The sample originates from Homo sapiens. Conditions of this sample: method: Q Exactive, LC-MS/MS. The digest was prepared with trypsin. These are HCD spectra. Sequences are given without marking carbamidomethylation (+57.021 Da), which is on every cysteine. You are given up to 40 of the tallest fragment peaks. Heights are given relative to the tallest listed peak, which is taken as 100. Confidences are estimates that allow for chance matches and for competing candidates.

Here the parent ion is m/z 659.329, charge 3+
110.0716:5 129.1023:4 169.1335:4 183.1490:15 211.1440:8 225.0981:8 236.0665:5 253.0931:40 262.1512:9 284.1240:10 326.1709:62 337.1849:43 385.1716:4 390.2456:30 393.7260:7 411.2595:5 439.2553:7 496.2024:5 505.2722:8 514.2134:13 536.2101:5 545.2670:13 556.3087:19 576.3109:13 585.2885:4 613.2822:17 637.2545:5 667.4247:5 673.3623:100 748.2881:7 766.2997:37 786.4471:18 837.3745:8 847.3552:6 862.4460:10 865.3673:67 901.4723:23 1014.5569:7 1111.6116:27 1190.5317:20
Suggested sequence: DHPGETEVPLDLPADSRK (99%)
PTMs: none; Explained intensity: 93%; Bonds covered: 12 of 17; From protein: Na(+)/dicarboxylate cotransporter 3 (SLC13A3, Q8WWT9); Protein positions: 205-222; Order taken from the database: D1-H2, P3-E5, S16-K18
Peak annotations:
110.0716 5 imm H
129.1023 4 y1-H2O
169.1335 4 unassigned
183.1490 15 int(PL-CO)
211.1440 8 int(PL)
225.0981 8 a2
236.0665 5 unassigned
253.0931 40 b2
262.1512 9 unassigned
284.1240 10 int(PGE)
326.1709 62 int(EVP)
337.1849 43 y6++
385.1716 4 int(PGET)
390.2456 30 y3
393.7260 7 y7++
411.2595 5 unassigned
439.2553 7 int(EVPL)
496.2024 5 unassigned
505.2722 8 y4
514.2134 13 int(PGETE)
536.2101 5 b5
545.2670 13 unassigned
556.3087 19 y10++
576.3109 13 y5
585.2885 4 unassigned
613.2822 17 int(PGETEV)
637.2545 5 b6
667.4247 5 unassigned
673.3623 100 y6
748.2881 7 b7-H2O
766.2997 37 b7
786.4471 18 y7
837.3745 8 a8
847.3552 6 b8-H2O
862.4460 10 y16++
865.3673 67 b8
901.4723 23 y8
1014.5569 7 y9
1111.6116 27 y10
1190.5317 20 b11